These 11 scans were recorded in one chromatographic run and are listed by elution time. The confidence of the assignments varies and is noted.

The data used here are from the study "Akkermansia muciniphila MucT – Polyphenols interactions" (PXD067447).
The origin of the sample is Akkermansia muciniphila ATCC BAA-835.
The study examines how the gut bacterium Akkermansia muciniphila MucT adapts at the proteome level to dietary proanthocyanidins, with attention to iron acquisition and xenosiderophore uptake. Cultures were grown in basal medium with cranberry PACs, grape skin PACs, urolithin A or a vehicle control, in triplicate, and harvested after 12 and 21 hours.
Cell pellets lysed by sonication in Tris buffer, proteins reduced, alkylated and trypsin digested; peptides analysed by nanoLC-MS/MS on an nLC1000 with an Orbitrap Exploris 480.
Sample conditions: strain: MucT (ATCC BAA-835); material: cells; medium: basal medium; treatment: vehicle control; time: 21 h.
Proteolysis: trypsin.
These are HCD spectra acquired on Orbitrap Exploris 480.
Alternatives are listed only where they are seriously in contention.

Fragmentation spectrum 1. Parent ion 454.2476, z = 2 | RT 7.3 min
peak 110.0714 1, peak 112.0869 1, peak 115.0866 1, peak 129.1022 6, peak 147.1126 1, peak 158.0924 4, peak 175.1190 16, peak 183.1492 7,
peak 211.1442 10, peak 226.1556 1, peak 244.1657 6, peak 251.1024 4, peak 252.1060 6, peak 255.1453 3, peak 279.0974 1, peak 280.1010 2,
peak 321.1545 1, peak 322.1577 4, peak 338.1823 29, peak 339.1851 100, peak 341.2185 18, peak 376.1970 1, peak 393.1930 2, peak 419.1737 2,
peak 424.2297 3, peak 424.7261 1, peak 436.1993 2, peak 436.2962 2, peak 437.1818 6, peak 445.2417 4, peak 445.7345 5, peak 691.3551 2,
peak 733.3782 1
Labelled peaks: -
Peptide matches: no confident match

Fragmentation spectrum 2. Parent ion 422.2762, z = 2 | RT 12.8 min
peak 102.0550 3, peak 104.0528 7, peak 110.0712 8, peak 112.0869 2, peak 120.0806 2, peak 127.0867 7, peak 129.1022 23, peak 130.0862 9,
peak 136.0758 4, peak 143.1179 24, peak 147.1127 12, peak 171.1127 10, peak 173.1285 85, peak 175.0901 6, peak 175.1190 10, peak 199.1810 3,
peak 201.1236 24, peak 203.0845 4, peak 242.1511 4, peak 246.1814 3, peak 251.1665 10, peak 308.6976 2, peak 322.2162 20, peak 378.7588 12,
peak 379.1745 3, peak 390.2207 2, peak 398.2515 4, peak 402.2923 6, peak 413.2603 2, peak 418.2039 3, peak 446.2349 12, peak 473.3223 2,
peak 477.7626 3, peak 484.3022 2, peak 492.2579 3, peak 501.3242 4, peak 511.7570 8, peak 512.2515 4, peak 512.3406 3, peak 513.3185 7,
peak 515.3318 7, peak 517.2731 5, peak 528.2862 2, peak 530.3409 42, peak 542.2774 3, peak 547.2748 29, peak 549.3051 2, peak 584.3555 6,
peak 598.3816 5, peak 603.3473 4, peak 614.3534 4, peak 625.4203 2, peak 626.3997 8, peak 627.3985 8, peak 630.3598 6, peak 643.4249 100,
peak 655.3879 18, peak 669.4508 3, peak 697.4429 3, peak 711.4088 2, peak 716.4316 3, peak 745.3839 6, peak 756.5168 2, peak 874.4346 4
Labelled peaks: 147.1127 y1, 246.1814 y2, 530.3409 y4, 643.4249 y5, 322.2162 y5++, 756.5168 y6, 378.7588 y6++, 201.1236 b2, 697.4429 b6, 129.1022 y1-H2O, 130.0862 y1-NH3, 513.3185 y4-NH3, 626.3997 y5-NH3, 173.1285 a2, 242.1511 internal-LQ, 398.2515 internal-LQR, 112.0869 R-NH3 immonium
Peptide matches: {"SLLQRVK": "85%"}
Intensity explained: 57%
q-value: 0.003
Order not shown by the fragments: Q4-R5
Likely also present: VDIVENR (2+), giving 175.1190 y1, 418.2039 y3, 517.2731 y4, 630.3598 y5, 745.3839 y6

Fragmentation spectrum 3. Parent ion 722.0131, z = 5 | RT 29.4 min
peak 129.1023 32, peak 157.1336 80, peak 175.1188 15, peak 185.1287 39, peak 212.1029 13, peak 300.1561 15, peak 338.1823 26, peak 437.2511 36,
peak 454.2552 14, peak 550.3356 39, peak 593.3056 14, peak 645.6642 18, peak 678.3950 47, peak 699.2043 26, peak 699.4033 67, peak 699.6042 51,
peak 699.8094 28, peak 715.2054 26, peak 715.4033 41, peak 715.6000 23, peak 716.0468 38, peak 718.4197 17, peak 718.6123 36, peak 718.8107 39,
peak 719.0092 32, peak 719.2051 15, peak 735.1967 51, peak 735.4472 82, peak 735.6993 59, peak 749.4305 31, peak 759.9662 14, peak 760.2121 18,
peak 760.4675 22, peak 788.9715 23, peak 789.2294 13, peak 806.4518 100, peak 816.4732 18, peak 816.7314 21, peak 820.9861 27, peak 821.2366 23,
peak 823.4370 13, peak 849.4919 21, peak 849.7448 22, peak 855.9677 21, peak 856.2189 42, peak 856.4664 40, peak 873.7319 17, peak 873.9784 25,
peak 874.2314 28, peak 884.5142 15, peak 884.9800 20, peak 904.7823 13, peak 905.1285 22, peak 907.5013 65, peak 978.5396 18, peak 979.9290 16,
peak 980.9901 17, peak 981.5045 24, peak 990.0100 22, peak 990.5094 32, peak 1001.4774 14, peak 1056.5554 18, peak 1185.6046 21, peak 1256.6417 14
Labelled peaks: -
Peptide matches: no confident match
Seems to contain ions of: AIDTLKLEGDEATGAQIVYR (3+), giving 175.1188 y1, 185.1287 b2, 300.1561 b3, 338.1823 y2, 437.2511 y3, 550.3356 y4, 678.3950 y5, 749.4305 y6, 806.4518 y7, 884.5142 b8, 907.5013 y8, 978.5396 y9, 1056.5554 b10, 1185.6046 b11, 1256.6417 b12

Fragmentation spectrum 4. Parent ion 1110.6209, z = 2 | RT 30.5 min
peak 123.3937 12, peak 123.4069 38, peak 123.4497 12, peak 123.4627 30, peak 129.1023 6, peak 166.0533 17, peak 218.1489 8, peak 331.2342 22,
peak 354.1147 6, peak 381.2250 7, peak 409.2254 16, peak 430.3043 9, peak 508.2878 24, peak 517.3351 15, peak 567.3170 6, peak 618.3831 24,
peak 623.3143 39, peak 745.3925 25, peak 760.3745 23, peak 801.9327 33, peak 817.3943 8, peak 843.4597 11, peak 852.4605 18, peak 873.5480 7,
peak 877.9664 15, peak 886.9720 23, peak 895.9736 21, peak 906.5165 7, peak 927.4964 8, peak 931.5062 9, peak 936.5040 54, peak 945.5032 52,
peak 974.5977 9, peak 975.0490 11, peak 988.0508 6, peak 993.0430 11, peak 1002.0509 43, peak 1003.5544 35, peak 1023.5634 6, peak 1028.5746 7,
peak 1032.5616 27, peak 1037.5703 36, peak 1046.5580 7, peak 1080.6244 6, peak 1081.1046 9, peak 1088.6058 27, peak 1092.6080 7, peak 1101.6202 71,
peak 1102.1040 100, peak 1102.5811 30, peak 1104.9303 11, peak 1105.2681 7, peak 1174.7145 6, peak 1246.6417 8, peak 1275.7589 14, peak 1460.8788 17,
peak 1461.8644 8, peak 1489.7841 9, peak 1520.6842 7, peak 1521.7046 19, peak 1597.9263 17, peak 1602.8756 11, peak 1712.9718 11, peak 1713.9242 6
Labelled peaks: -
Peptide matches: no peptide assigned

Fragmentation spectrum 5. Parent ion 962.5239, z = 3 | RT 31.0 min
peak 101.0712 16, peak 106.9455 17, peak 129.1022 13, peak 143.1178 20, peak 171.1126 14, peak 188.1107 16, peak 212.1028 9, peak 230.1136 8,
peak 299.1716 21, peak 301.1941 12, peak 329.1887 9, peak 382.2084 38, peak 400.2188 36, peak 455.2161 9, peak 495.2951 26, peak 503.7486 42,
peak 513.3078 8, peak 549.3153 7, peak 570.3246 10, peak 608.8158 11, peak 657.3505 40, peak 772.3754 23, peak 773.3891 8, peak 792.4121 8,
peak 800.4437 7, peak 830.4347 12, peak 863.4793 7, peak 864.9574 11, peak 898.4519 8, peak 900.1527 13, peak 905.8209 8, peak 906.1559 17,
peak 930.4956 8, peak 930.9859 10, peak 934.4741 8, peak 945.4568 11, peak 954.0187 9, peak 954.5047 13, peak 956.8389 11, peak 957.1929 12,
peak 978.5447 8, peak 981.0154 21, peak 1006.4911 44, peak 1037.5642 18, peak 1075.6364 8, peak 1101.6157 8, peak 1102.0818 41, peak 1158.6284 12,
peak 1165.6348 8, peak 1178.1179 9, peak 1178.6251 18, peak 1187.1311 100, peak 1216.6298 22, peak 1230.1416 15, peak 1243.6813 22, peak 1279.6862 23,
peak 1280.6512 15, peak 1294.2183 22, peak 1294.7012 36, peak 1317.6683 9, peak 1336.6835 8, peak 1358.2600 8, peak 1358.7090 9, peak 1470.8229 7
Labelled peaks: -
Peptide matches: not identified

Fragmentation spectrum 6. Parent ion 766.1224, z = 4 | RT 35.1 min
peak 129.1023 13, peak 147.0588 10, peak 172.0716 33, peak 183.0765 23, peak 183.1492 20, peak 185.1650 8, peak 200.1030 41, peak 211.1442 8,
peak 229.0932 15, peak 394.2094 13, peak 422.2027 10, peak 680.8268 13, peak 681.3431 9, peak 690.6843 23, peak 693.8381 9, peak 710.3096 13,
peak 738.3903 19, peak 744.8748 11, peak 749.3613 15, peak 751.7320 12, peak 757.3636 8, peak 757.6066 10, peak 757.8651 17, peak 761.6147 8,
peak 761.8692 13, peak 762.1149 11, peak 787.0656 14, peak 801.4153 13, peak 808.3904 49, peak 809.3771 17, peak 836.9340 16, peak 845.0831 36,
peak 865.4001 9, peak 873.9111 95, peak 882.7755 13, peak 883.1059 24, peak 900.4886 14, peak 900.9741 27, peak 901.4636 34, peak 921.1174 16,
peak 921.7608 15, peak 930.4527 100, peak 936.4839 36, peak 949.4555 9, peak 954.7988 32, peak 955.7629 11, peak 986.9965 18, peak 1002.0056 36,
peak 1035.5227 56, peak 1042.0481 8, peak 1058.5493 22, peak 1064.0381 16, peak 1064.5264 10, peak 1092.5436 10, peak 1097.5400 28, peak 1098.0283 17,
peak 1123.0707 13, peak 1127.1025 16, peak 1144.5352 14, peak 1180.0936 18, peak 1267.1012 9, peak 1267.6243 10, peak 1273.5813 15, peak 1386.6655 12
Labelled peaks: -
Peptide matches: unidentified
Seems to contain ions of: NGGPILMTQLENEYGSYQRK (3+), giving 172.0716 b2, 229.0932 b3, 738.3903 y6, 1144.5352 y9, 1273.5813 y10, 1386.6655 y11

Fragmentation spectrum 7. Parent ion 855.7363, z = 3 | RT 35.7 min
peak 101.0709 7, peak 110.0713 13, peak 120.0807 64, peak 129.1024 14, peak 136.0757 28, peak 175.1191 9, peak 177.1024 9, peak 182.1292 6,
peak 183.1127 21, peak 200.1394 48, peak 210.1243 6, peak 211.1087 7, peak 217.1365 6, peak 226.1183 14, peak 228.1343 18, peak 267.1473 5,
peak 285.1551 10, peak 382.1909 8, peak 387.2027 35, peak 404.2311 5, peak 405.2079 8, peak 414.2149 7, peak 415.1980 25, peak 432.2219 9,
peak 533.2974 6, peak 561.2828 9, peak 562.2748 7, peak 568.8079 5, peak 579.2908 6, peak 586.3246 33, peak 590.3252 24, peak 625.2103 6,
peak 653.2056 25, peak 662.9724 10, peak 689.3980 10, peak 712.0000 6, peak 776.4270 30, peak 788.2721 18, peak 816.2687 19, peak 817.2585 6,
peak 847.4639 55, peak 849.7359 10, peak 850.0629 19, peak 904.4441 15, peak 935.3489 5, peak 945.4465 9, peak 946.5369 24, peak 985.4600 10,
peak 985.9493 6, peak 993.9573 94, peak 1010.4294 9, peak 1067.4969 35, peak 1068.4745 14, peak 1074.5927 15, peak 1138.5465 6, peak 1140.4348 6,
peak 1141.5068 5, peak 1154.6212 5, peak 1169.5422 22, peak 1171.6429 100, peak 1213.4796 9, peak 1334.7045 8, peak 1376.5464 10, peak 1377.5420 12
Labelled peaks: -
Peptide matches: no reliable match

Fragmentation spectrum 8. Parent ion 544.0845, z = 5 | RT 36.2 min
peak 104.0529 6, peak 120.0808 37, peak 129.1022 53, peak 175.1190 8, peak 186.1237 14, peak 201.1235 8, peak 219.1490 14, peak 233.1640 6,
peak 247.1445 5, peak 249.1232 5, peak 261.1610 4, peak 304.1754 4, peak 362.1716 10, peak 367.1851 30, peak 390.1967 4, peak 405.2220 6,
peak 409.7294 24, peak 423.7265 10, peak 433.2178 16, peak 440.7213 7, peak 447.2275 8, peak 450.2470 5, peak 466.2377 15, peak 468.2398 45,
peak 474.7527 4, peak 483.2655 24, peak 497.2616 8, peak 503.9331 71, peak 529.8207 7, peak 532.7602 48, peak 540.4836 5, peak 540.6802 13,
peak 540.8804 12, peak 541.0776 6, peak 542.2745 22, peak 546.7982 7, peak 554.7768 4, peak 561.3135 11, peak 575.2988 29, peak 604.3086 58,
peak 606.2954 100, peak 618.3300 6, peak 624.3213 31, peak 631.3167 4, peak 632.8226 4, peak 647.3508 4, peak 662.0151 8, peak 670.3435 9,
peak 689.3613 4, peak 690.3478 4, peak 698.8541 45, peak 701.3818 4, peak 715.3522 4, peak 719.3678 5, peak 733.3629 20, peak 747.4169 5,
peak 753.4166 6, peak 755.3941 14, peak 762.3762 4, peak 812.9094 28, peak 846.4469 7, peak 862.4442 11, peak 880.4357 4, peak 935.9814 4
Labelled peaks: -
Peptide matches: none found

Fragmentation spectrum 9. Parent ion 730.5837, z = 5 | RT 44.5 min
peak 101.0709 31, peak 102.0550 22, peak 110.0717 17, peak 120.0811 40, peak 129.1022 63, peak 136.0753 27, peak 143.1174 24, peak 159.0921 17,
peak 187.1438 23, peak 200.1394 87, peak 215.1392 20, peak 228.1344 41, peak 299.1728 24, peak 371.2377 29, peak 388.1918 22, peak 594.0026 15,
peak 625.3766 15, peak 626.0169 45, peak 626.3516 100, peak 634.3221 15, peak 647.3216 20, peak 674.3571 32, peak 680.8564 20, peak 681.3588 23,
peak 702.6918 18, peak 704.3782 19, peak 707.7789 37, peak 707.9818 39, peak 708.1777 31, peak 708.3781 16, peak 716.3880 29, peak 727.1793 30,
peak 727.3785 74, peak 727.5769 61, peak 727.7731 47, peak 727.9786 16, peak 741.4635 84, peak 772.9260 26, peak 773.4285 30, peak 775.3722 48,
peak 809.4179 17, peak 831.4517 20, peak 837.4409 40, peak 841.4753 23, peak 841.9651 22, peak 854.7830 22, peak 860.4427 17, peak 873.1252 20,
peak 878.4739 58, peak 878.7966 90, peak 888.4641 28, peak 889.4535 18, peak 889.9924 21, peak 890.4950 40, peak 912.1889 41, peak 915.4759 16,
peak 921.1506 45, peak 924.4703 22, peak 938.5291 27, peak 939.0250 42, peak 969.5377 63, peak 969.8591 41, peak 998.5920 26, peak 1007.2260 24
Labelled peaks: -
Peptide matches: no reliable match

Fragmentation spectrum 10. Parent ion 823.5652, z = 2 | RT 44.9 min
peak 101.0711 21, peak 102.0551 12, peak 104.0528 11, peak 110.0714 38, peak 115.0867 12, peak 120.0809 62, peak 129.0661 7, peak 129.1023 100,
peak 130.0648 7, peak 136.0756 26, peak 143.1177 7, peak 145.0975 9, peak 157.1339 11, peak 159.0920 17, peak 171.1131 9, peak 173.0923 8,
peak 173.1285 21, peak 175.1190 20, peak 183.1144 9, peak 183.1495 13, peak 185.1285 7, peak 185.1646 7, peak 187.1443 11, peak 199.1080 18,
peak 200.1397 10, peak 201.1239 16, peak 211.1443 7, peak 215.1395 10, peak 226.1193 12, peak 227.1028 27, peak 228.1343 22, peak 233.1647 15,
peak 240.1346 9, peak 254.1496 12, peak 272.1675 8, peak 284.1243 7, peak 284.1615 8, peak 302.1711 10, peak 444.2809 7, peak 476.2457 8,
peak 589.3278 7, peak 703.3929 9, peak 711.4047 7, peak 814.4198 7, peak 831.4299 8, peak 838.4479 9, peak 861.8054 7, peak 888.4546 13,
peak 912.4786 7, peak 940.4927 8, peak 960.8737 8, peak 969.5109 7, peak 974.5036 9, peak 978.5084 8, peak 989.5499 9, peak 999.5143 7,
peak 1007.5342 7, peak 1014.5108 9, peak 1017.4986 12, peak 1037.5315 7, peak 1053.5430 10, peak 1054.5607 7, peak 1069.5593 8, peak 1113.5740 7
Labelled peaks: -
Peptide matches: unassigned

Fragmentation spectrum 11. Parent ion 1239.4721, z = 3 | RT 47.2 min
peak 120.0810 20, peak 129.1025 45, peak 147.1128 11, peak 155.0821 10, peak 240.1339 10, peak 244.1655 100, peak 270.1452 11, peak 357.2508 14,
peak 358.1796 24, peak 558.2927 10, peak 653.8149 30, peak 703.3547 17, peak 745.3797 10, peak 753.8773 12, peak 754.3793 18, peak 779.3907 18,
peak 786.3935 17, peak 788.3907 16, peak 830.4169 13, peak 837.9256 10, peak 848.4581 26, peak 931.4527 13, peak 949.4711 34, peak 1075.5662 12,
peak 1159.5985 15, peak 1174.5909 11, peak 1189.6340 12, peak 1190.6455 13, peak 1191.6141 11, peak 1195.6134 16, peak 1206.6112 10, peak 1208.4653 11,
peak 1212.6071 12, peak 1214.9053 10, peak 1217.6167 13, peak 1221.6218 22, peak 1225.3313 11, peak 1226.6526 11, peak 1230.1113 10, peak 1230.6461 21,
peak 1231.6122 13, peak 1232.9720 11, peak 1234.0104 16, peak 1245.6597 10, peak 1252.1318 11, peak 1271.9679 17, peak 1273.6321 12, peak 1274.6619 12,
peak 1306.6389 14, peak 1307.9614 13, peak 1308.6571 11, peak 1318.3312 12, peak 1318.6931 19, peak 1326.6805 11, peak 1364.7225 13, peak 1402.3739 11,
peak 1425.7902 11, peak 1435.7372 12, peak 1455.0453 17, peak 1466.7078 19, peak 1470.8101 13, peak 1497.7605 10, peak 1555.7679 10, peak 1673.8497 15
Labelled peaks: -
Peptide matches: unidentified